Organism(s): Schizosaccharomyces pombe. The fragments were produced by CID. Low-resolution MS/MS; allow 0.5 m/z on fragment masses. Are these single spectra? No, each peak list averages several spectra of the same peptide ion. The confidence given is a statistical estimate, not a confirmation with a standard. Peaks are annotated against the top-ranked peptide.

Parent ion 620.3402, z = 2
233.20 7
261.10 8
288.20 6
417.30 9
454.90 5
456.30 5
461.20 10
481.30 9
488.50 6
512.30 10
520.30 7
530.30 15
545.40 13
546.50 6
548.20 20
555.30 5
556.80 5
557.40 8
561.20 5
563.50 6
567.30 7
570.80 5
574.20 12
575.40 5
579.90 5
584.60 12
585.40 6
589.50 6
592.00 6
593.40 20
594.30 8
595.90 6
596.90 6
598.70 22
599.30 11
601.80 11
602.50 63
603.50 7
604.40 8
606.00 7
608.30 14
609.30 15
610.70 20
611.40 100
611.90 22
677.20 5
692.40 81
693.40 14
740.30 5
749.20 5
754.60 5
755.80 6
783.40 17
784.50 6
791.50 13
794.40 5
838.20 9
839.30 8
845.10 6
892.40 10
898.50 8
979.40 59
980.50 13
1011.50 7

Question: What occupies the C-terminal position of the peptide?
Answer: Residue: arginine (R).

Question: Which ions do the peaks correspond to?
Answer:
mz,ion
288.20,y2 +LR
417.30,y3 +E
545.40,y4 +Q
692.40,y5 +F
791.50,y6 +V
892.40,y7 +T
979.40,y8 +S
261.10,b2 +IF
548.20,b5 +STV
530.30,b5-H2O
677.20,b6-H2O
233.20,a2
520.30,a5
611.40,p-H2O(2+)
546.50,y4 13C
693.40,y5 13C
980.50,y8 13C

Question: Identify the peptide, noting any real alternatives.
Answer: IFSTVFQELR (confidence 0.99)

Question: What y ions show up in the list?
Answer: y2, y3, y4, y5, y6, y7 and y8.

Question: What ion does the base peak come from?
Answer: At m/z 611.40: p-H2O(2+), corresponding to the whole peptide after loss of water.